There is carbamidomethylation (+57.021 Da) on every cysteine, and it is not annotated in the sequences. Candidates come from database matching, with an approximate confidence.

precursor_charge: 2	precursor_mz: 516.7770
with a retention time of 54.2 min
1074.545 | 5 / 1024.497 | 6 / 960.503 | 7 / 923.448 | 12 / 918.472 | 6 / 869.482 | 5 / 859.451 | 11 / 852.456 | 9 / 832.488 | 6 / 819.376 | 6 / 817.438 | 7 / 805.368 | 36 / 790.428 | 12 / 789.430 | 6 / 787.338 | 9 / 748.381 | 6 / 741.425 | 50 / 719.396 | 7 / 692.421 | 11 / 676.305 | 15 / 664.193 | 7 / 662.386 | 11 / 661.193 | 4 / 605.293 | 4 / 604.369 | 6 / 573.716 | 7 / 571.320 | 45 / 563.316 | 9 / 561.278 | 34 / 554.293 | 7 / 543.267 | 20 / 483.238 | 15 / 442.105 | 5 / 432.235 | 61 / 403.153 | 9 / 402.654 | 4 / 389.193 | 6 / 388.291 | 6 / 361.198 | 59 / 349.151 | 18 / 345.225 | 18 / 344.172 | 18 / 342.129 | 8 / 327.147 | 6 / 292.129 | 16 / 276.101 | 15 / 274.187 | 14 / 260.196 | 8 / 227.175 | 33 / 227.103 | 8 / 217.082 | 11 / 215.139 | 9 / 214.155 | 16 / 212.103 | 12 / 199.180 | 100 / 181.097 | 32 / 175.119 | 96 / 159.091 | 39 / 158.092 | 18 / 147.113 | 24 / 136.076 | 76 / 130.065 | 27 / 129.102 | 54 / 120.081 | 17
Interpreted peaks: {"imm. Y": 136.076, "y1-NH3+": 158.092, "y1+": 175.119, "y2+": 274.187, "b2+": 292.129, "b3+": 349.151, "y5-NH3+": 554.293, "y5+": 571.320, "y7+": 741.425, "y8-NH3+": 852.456, "y8+": 869.482}
Match: YQGLPAEVR
Certainty: very high
Modified residues: none
Monoisotopic mass: 1031.5400 Da
Mass error: -0.5 ppm
Bonds covered: 6 of 8
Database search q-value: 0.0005
Source protein: Volume-regulated anion channel subunit LRRC8E (LRRC8E, Q6NSJ5)
Position in protein: 782-790
Taxon: Homo sapiens

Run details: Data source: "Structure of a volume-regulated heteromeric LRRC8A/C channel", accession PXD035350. The study's record names Homo sapiens and Mus musculus. The proteins had been digested by trypsin. The instrument used was Orbitrap Exploris 480.